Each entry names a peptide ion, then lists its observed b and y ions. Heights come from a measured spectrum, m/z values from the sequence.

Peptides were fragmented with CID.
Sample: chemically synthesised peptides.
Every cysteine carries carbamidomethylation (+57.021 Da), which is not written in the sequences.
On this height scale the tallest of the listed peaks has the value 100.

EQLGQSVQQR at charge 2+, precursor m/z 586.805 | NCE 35
[175.119] 3 "y1"
[258.108] 8 "b2"
[303.178] 23 "y2"
[309.172] 1 "y5²⁺"
[371.193] 5 "b3"
[373.201] 1 "y6²⁺"
[401.712] 2 "y7²⁺"
[428.214] 2 "b4"
[431.236] 74 "y3"
[458.254] 39 "y8²⁺"
[522.283] 2 "y9²⁺"
[530.305] 25 "y4"
[556.273] 8 "b5"
[617.337] 100 "y5"
[643.305] 2 "b6"
[742.373] 5 "b7"
[745.395] 15 "y6"
[802.417] 52 "y7"
[870.432] 3 "b8"
[915.501] 29 "y8"
[998.490] 3 "b9"
[1043.559] 1 "y9"

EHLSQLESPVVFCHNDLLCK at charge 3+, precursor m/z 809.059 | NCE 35
[234.116] 1 "b4²⁺"
[267.109] 7 "b2"
[267.159] 7 "y4²⁺"
[298.145] 1 "b5²⁺"
[307.143] 4 "y2"
[380.193] 9 "b3"
[419.209] 1 "b7²⁺"
[420.228] 2 "y3"
[450.224] 3 "y7²⁺"
[467.225] 2 "b4"
[511.251] 1 "b9²⁺"
[530.239] 2 "y8²⁺"
[533.312] 7 "y4"
[595.283] 3 "b5"
[603.773] 9 "y9²⁺"
[610.320] 1 "b11²⁺"
[648.339] 2 "y5"
[653.308] 5 "y10²⁺"
[683.854] 1 "b12²⁺"
[702.842] 1 "y11²⁺"
[708.367] 5 "b6"
[751.368] 15 "y12²⁺"
[762.381] 5 "y6"
[794.884] 28 "y13²⁺"
[832.398] 1 "b14²⁺"
[837.410] 3 "b7"
[859.405] 46 "y14²⁺"
[889.420] 2 "b15²⁺"
[899.440] 6 "y7"
[915.948] 60 "y15²⁺"
[924.442] 2 "b8"
[946.933] 5 "b16²⁺"
[979.977] 21 "y16²⁺"
[1003.475] 3 "b17²⁺"
[1021.495] 1 "b9"
[1023.493] 100 "y17²⁺"
[1059.471] 8 "y8"
[1080.035] 75 "y18²⁺"
[1120.563] 2 "b10"
[1140.033] 2 "b19²⁺"
[1148.564] 1 "y19²⁺"
[1206.539] 10 "y9"
[1219.632] 2 "b11"
[1305.608] 3 "y10"
[1366.700] 1 "b12"
[1404.676] 1 "y11"
[1501.729] 2 "y12"
[1526.731] 1 "b13"
[1588.761] 1 "y13"
[1717.804] 1 "y14"
[1830.888] 1 "y15"

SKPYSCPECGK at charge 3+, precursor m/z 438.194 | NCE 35
[147.113] 1 "y1"
[182.586] 1 "y3²⁺"
[204.134] 1 "y2"
[216.134] 9 "b2"
[282.145] 4 "b5²⁺"
[295.634] 47 "y5²⁺"
[313.187] 1 "b3"
[362.160] 66 "b6²⁺"
[364.165] 3 "y3"
[375.649] 12 "y6²⁺"
[410.687] 2 "b7²⁺"
[419.165] 5 "y7²⁺"
[475.208] 2 "b8²⁺"
[476.250] 2 "b4"
[493.208] 2 "y4"
[500.697] 1 "y8²⁺"
[549.223] 32 "y9²⁺"
[555.223] 1 "b9²⁺"
[563.282] 5 "b5"
[583.734] 1 "b10²⁺"
[590.260] 100 "y5"
[613.271] 1 "y10²⁺"
[723.313] 15 "b6"
[750.291] 1 "y6"
[820.366] 1 "b7"
[837.323] 1 "y7"
[949.408] 1 "b8"

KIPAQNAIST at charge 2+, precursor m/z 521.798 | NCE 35
[207.098] 31 "y2"
[242.186] 25 "b2"
[269.671] 1 "b5²⁺"
[320.182] 2 "y3"
[339.239] 1 "b3"
[362.211] 4 "b7²⁺"
[391.219] 1 "y4"
[410.276] 4 "b4"
[418.753] 16 "b8²⁺"
[462.269] 43 "b9²⁺"
[505.262] 9 "y5"
[538.335] 7 "b5"
[633.320] 2 "y6"
[652.378] 3 "b6"
[704.357] 1 "y7"
[723.415] 10 "b7"
[801.410] 64 "y8"
[836.499] 100 "b8"
[914.494] 1 "y9"
[923.531] 15 "b9"

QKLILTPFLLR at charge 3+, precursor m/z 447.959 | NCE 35
[129.084] 1 "b2²⁺"
[175.119] 1 "y1"
[201.147] 1 "y3²⁺"
[242.168] 1 "b4²⁺"
[257.161] 1 "b2"
[288.203] 2 "y2"
[298.710] 1 "b5²⁺"
[323.208] 100 "y5²⁺"
[349.234] 28 "b6²⁺"
[370.245] 1 "b3"
[373.732] 15 "y6²⁺"
[397.760] 2 "b7²⁺"
[401.287] 3 "y3"
[430.274] 3 "y7²⁺"
[471.295] 1 "b8²⁺"
[483.329] 1 "b4"
[486.816] 1 "y8²⁺"
[527.837] 2 "b9²⁺"
[543.358] 1 "y9²⁺"
[548.355] 5 "y4"
[584.379] 3 "b10²⁺"
[596.413] 4 "b5"
[607.405] 1 "y10²⁺"
[645.408] 32 "y5"
[697.461] 22 "b6"
[746.456] 2 "y6"
[794.513] 1 "b7"
[859.540] 1 "y7"
[941.582] 1 "b8"
[972.624] 1 "y8"

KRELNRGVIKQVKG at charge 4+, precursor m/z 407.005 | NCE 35
[143.105] 1 "b2²⁺"
[152.105] 1 "y3²⁺"
[187.124] 2 "y5³⁺"
[204.134] 5 "y2"
[207.627] 11 "b3²⁺"
[214.462] 1 "b5³⁺"
[216.134] 5 "y4²⁺"
[257.841] 1 "y7³⁺"
[264.169] 1 "b4²⁺"
[266.496] 1 "b6³⁺"
[276.848] 1 "y8³⁺"
[280.182] 3 "y5²⁺"
[285.203] 1 "b2"
[285.503] 1 "b7³⁺"
[303.203] 11 "y3"
[318.526] 1 "b8³⁺"
[321.190] 1 "b5²⁺"
[328.882] 1 "y9³⁺"
[336.724] 1 "y6²⁺"
[356.221] 4 "b9³⁺"
[366.896] 1 "y10³⁺"
[386.258] 1 "y7²⁺"
[398.919] 100 "b10³⁺"
[414.246] 20 "b3"
[427.751] 1 "b7²⁺"
[431.261] 15 "y4"
[441.605] 7 "b11³⁺"
[447.605] 2 "y12³⁺"
[474.628] 10 "b12³⁺"
[477.286] 21 "b8²⁺"
[492.819] 1 "y9²⁺"
[499.639] 4 "y13³⁺"
[517.326] 22 "b13³⁺"
[527.330] 1 "b4"
[533.828] 40 "b9²⁺"
[549.841] 1 "y10²⁺"
[559.356] 6 "y5"
[597.875] 24 "b10²⁺"
[606.383] 1 "y11²⁺"
[641.373] 1 "b5"
[661.904] 2 "b11²⁺"
[670.904] 1 "y12²⁺"
[672.440] 1 "y6"
[711.439] 3 "b12²⁺"
[771.509] 1 "y7"
[797.474] 1 "b6"
[828.530] 1 "y8"
[953.564] 1 "b8"

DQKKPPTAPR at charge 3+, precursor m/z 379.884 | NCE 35
[172.108] 1 "y3²⁺"
[175.119] 3 "y1"
[244.093] 30 "b2"
[271.158] 13 "y5²⁺"
[272.172] 10 "y2"
[299.171] 7 "b5²⁺"
[319.685] 75 "y6²⁺"
[343.209] 19 "y3"
[347.698] 8 "b6²⁺"
[372.188] 10 "b3"
[383.732] 11 "y7²⁺"
[398.222] 8 "b7²⁺"
[433.740] 11 "b8²⁺"
[444.257] 16 "y4"
[447.780] 100 "y8²⁺"
[500.283] 8 "b4"
[511.809] 1 "y9²⁺"
[541.309] 18 "y5"
[597.336] 3 "b5"
[638.362] 26 "y6"
[766.457] 3 "y7"